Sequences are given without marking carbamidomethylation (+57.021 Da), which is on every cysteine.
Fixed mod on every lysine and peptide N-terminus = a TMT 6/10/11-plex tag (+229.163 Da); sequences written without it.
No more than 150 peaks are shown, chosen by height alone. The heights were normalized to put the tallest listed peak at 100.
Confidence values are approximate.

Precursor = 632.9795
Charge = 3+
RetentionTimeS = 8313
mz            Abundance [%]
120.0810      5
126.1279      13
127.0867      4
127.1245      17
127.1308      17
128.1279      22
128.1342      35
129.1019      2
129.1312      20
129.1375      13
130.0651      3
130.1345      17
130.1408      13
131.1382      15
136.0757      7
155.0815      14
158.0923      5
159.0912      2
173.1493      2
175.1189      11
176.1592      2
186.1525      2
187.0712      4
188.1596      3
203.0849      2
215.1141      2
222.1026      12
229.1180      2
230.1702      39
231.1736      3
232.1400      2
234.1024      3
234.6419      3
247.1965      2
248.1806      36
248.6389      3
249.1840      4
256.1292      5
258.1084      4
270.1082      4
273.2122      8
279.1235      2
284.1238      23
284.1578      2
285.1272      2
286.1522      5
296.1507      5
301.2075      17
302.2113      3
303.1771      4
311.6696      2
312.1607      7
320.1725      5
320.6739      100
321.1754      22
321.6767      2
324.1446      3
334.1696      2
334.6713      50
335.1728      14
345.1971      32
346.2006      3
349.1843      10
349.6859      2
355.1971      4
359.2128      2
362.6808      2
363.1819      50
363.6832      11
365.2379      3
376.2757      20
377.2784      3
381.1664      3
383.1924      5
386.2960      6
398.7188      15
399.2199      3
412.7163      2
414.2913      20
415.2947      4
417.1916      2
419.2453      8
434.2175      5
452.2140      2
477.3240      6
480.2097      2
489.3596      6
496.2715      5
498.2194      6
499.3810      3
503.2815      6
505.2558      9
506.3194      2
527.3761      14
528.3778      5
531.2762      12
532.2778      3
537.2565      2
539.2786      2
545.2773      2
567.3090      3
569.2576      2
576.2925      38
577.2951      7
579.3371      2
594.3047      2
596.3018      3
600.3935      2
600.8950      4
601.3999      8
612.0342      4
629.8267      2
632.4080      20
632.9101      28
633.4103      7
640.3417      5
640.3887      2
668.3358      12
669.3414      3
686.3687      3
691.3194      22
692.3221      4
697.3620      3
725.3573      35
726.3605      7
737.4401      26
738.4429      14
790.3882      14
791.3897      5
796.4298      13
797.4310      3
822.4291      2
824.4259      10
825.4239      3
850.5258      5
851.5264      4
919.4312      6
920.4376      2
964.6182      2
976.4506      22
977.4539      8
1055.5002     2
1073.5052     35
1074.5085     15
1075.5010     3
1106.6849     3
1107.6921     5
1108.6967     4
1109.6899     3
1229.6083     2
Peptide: DWHGVPGQ(+0.98)VDAAMAGR 0.99
Molecular formula: C79[13C]4H126N23[15N]O25S | Calculated monoisotopic mass: 1895.9151 Da | Precursor error: +0.8 ppm | Matched intensity: 58% | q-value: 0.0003 | Protein match: Vitronectin (VTN, P04004) | Protein positions: 338-353 | Protein's organism: Homo sapiens | Precursor neutral mass: 1895.917 Da | Order taken from the database: none
Fragment matches: 126.1279 reporter | 127.0867 int. PG-CO | 127.1245 reporter | 127.1308 reporter | 128.1279 reporter | 128.1342 reporter | 129.1312 reporter | 129.1375 reporter | 130.1345 reporter | 130.1408 reporter | 131.1382 reporter | 155.0815 int. PG | 158.0923 y_1-NH3 | 159.0912 imm(W) | 175.1189 y_1 | 187.0712 int. GQ(+0.98) | 203.0849 int. AM | 215.1141 y_2-NH3 | 229.1180 int. Q(+0.98)V | 230.1702 whole tag | 231.1736 whole tag M+1 | 232.1400 y_2 | 258.1084 int. DAA | 284.1238 int. PGQ(+0.98) | 285.1272 int. PGQ(+0.98) M+1 | 286.1522 y_3-NH3 | 296.1507 int. WH-CO | 303.1771 y_3 | 324.1446 int. WH | 334.6713 b_3 2+ | 335.1728 b_3 2+ M+1 | 345.1971 b_1 | 346.2006 b_1 M+1 | 363.1819 b_4 2+ | 363.6832 b_4 2+ M+1 | 381.1664 int. WHG | 383.1924 int. VPGQ(+0.98) | 412.7163 b_5 2+ | 417.1916 y_4-NH3 | 434.2175 y_4 | 498.2194 int. PGQ(+0.98)VD | 503.2815 a_2 | 505.2558 y_5 | 531.2762 b_2 | 532.2778 b_2 M+1 | 537.2565 y_11 2+ | 569.2576 int. PGQ(+0.98)VDA | 576.2925 y_6 | 577.2951 y_6 M+1 | 640.3417 a_3 | 668.3358 b_3 | 669.3414 b_3 M+1 | 691.3194 y_7 | 692.3221 y_7 M+1 | 697.3620 a_4 | 725.3573 b_4 | 726.3605 b_4 M+1 | 790.3882 y_8 | 791.3897 y_8 M+1 | 796.4298 a_5 | 797.4310 a_5 M+1 | 824.4259 b_5 | 825.4239 b_5 M+1 | 919.4312 y_9 | 920.4376 y_9 M+1 | 976.4506 y_10 | 977.4539 y_10 M+1 | 1055.5002 y_11-H2O | 1073.5052 y_11 | 1074.5085 y_11 M+1

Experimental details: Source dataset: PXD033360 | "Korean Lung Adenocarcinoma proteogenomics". Species sampled: Homo sapiens. Sample details: material: lung tissue; clinical group: never-smoker lung adenocarcinoma without EGFR or ALK alteration; extract: tryptic peptides, high-pH reversed-phase fraction, global proteome; fraction: 1. Digest: trypsin. Setup: Q Exactive, HCD.